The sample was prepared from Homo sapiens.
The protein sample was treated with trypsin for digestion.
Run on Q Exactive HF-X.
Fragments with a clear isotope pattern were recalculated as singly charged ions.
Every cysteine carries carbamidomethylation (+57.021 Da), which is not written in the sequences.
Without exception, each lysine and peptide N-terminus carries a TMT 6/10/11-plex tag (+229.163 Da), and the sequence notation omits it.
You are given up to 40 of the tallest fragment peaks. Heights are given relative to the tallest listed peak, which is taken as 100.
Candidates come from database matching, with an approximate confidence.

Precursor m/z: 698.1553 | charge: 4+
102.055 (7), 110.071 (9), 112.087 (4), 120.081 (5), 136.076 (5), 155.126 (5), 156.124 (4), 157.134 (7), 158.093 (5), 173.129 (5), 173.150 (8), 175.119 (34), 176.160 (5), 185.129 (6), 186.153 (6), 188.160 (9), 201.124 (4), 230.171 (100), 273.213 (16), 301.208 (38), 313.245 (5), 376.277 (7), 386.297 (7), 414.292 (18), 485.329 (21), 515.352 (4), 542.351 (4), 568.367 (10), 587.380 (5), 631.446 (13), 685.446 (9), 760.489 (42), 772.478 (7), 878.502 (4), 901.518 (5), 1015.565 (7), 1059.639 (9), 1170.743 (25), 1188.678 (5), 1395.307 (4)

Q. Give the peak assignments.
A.
  175.119 y1
  631.446 y3
  760.489 y4
  1059.639 y7
  1188.678 y8
  301.208 b1
  414.292 b2
  485.329 b3
  685.446 b5
  772.478 b6
  901.518 b7
  1015.565 b8
  158.093 y1-17
  515.352 y2-17
  568.367 b4-18
  273.213 a1
  386.297 a2
  1395.307 prec(2+)
  157.134 int(IA-28)
  173.129 int(TV-28)
  185.129 int(IA)
  201.124 int(TV)
  102.055 imm(E)
  112.087 imm(R-17)
  230.171 whole tag

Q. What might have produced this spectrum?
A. AIATVSENTKQEAIDEVKR
Chance of being right: 0.99
Other candidates: none in contention

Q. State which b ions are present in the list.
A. b1, b2, b3, b5, b6, b7 and b8.